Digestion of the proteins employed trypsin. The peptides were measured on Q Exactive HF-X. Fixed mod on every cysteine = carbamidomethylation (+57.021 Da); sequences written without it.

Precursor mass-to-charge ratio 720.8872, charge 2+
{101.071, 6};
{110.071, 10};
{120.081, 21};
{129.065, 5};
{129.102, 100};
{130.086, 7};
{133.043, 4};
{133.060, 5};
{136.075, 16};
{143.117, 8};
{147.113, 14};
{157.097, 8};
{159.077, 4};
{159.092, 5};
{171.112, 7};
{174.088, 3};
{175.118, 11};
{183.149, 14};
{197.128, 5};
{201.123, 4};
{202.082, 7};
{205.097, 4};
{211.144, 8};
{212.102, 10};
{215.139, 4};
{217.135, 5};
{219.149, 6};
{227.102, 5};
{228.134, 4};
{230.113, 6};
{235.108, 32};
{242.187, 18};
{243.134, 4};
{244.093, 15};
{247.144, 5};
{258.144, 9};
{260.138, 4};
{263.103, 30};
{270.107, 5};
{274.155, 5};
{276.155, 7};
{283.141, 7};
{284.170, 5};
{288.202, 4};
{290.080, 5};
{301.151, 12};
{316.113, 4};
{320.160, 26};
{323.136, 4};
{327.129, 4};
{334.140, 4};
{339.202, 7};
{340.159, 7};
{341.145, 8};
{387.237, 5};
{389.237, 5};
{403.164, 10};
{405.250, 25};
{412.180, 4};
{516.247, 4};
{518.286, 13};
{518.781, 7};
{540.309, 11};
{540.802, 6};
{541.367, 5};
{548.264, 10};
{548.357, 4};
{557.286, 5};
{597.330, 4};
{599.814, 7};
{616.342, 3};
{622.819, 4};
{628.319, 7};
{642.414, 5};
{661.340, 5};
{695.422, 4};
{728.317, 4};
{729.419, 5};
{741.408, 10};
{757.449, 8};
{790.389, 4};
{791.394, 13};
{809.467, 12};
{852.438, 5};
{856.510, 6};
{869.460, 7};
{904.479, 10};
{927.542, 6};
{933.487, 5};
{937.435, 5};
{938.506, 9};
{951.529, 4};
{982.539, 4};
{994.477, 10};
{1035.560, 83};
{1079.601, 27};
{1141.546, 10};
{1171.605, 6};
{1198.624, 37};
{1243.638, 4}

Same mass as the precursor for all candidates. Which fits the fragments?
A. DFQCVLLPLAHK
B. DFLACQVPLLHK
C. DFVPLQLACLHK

Answer: C

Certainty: confident, 99%
Fragment ions: 129.102 y1-18, 235.108 a2, 263.103 b2, 1079.601 y9, 120.081 immonium F, 147.113 y1, 540.309 y9^2, 110.071 immonium H, 741.408 y6, 130.086 y1-17, 869.460 y7, 628.319 y5, 101.071 immonium Q, 557.286 y4, 852.438 y7-17, 284.170 y2, 982.539 y8, 133.043 immonium C(cam)